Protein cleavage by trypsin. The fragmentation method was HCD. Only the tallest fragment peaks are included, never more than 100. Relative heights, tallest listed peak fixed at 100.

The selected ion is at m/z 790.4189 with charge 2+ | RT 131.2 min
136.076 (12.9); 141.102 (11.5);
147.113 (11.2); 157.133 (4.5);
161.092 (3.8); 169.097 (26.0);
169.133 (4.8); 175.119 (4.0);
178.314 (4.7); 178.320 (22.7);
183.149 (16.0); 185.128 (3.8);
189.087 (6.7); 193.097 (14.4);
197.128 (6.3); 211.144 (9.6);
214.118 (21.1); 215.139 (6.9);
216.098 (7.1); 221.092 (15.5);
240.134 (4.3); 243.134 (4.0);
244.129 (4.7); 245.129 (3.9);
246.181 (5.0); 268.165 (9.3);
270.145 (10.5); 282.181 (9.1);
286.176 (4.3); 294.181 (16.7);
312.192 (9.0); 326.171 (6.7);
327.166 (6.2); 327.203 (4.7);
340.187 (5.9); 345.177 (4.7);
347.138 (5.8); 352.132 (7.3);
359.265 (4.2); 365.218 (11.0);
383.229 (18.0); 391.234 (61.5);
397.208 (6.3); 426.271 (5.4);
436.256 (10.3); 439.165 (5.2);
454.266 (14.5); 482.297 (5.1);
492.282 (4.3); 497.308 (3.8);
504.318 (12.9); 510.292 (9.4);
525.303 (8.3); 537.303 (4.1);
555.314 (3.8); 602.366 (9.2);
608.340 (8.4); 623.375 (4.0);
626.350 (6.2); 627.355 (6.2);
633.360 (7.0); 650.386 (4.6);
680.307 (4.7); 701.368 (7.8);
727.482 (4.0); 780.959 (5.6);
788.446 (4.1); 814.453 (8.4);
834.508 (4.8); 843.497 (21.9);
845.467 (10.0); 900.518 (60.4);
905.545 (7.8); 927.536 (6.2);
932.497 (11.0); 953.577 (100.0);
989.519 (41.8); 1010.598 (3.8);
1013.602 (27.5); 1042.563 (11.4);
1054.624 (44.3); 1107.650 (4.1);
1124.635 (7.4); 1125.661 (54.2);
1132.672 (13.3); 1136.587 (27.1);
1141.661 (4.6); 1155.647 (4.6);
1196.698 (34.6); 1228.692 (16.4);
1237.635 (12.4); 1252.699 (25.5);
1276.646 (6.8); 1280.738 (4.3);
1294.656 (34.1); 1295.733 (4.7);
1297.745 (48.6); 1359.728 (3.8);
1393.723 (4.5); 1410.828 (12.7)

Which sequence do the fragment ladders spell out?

The precursor ion (m/z 790.4189, charge 2+) has a neutral mass of 1578.823 Da.

y fragments, read from the C-terminus, starting with one water and one proton (19.018):
y1 147.113: +128.095 = K
y2 294.181: +147.068 = F
y3 391.234: +97.053 = P
y4 504.318: +113.084 = L/I
y5 633.360: +129.042 = E
y7 843.497: +210.137 = a gap consistent with L/I + P
y8 900.518: +57.021 = G
y9 1013.602: +113.084 = L/I
y10 1141.661: +128.059 = Q
y11 1228.692: +87.031 = S
y12 1359.728: +131.036 = M
Step from the final y ion to the whole peptide (MH+): 220.10 = a gap consistent with G + Y

b-ion series, N-terminus onward, starting at 1.007 (a proton):
b2 221.092: +220.085 = a gap consistent with G + Y
b3 352.132: +131.040 = M
b4 439.165: +87.033 = S
b6 680.307: +241.142 = a gap consistent with L/I + Q

These steps get as far as <gap 220.085>MSQLG<gap 210.137>ELPFK, leaving the gaps open. Mass does not tell L from I, so L stands for either.

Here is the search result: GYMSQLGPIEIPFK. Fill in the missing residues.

- GY: calculated 220.085, observed 220.085
- PI: calculated 210.137, observed 210.137
Its calculated mass is 1578.812 Da, and the precursor gives 1578.823.

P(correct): 0.90
Annotation: 136.076 = immonium Y; 147.113 = y(1); 193.097 = a(2); 221.092 = b(2); 268.165 = internal-LGP; 294.181 = y(2); 340.187 = internal-PIE; 347.138 = internal-MSQ; 352.132 = b(3); 391.234 = y(3); 397.208 = internal-GPIE; 439.165 = b(4); 504.318 = y(4); 633.360 = y(5); 680.307 = b(6); 843.497 = y(7); 900.518 = y(8); 1013.602 = y(9); 1124.635 = y(10)-NH3; 1141.661 = y(10); 1228.692 = y(11); 1359.728 = y(12)